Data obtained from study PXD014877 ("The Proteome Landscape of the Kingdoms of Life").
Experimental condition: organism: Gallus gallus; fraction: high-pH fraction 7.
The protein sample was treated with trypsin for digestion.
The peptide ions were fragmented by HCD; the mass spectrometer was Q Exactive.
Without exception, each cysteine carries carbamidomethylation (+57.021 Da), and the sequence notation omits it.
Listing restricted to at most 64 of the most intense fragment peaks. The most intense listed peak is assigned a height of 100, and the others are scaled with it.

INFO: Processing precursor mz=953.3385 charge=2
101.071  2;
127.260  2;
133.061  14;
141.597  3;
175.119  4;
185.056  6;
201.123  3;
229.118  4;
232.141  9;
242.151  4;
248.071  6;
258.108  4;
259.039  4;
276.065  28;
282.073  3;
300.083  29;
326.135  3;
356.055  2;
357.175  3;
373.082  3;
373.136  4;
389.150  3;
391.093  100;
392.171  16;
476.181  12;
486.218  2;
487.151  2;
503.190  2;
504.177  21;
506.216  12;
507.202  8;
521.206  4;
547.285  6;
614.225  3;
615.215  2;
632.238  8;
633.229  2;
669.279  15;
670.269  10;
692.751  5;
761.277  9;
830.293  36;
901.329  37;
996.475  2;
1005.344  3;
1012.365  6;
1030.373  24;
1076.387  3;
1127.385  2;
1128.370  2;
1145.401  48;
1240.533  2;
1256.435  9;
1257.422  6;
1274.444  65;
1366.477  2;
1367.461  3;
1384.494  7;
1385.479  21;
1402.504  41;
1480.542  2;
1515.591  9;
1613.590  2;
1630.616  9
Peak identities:
- 101.071: imm. Q
- 175.119: y1
- 201.123: internal DL-CO
- 229.118: internal DL
- 232.141: y2
- 242.151: internal LQ
- 248.071: a2
- 258.108: internal QE
- 276.065: b2
- 357.175: internal DLQ
- 373.082: b3-H2O
- 373.136: internal QED
- 389.150: internal CDL
- 391.093: b3
- 392.171: y3
- 476.181: a4
- 486.218: internal DLQE
- 504.177: b4
- 507.202: y4
- 614.225: b5-H2O
- 615.215: b5-NH3
- 632.238: b5
- 670.269: y5
- 692.751: y11-H2O(2+)
- 761.277: b6
- 830.293: y6
- 901.329: y7
- 1005.344: b8
- 1012.365: y8-H2O
- 1030.373: y8
- 1076.387: b9
- 1127.385: y9-H2O
- 1128.370: y9-NH3
- 1145.401: y9
- 1256.435: y10-H2O
- 1257.422: y10-NH3
- 1274.444: y10
- 1384.494: y11-H2O
- 1385.479: y11-NH3
- 1402.504: y11
- 1515.591: y12
- 1613.590: y13-NH3
- 1630.616: y13
Proposed peptide: DCDLQEDEACYN[+0.9840]CGR
Estimated confidence: fairly high
Modifications: deamidation on N12; Molecular formula: C72H108N22O33S3; Matched intensity: 83%; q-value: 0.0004; Measured neutral mass: 1904.662 Da; Order taken from the database: D1-C2